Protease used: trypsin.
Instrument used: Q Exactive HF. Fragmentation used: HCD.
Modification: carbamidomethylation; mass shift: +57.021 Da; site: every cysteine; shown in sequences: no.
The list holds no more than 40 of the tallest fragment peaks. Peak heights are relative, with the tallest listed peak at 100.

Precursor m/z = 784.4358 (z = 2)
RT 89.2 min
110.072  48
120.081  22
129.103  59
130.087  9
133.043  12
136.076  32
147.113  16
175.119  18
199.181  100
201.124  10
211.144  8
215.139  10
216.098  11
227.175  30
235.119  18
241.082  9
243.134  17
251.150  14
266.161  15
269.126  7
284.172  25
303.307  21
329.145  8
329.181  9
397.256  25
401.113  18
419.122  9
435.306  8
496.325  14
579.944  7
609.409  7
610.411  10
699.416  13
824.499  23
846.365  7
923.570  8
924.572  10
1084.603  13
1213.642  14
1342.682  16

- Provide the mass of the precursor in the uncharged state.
  Mass (neutral) 1566.857 Da, computed as (m/z − 1.00728) × 2.

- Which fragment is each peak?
  a2 at 199.181, y1-H2O at 129.103, imm(H) at 110.072, b2 at 227.175, y2 at 284.172, y3 at 397.256, y7 at 824.499, internal EEC-H2O at 401.113, internal IE at 243.134, y1 at 147.113, y2-H2O at 266.161, internal LH at 251.150, y4 at 496.325, imm(C(cam)) at 133.043, internal SQ at 216.098, internal IE-CO at 215.139, internal EEC at 419.122, y1-NH3 at 130.087, internal SQI at 329.181, y8 at 923.570, y5 at 609.409

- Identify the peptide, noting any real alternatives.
  LIEECVSQIVLHK
Certainty: confident

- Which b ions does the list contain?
  b2.

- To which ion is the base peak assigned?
  Ion: a2. m/z: 199.181. Corresponds to the first 2 residues (LI), charge 1+, minus CO.

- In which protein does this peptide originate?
  Protein diaphanous homolog 1 (Diaph1, O08808), residues 424 to 436.

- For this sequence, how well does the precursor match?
  The theoretical m/z is 784.4293, which gives an error of +8.3 ppm.